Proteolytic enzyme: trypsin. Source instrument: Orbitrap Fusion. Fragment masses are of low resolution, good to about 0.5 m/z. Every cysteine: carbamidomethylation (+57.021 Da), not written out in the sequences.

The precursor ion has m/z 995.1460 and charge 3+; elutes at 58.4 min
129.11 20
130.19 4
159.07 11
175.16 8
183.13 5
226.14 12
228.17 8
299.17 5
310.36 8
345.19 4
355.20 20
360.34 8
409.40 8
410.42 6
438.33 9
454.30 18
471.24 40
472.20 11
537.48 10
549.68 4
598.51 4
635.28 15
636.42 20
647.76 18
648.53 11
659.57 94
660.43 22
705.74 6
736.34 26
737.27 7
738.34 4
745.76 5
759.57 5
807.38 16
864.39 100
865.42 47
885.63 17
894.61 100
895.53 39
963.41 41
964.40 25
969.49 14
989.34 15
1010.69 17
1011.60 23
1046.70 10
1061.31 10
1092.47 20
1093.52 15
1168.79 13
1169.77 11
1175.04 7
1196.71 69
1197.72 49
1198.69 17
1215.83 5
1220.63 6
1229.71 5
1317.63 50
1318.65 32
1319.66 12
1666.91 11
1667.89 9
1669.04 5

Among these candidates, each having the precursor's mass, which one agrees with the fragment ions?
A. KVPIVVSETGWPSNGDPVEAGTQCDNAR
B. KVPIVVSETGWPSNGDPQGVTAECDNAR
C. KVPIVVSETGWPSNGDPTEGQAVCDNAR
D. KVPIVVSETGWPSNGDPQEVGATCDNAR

KVPIVVSETGWPSNGDPQEVGATCDNAR, option D.

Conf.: 0.99
Fragment annotation: 159.07 imm(W), 175.16 y1, 228.17 b2, 360.34 y3, 438.33 b4, 537.48 b5, 635.28 y5, 636.42 b6, 647.76 b12++, 659.57 y12++, 736.34 y6, 737.27 y6 13C, 745.76 y14++, 807.38 y7, 864.39 y8, 865.42 y8 13C, 885.63 y17-H2O++, 894.61 y17++, 963.41 y9, 964.40 y9 13C, 989.34 precursor-H2O+++, 1010.69 b10, 1092.47 y10, 1093.52 y10 13C, 1168.79 a11, 1196.71 b11, 1197.72 b11 13C, 1220.63 y11, 1317.63 y12, 1318.65 y12 13C, 1666.91 b16, 1667.89 b16 13C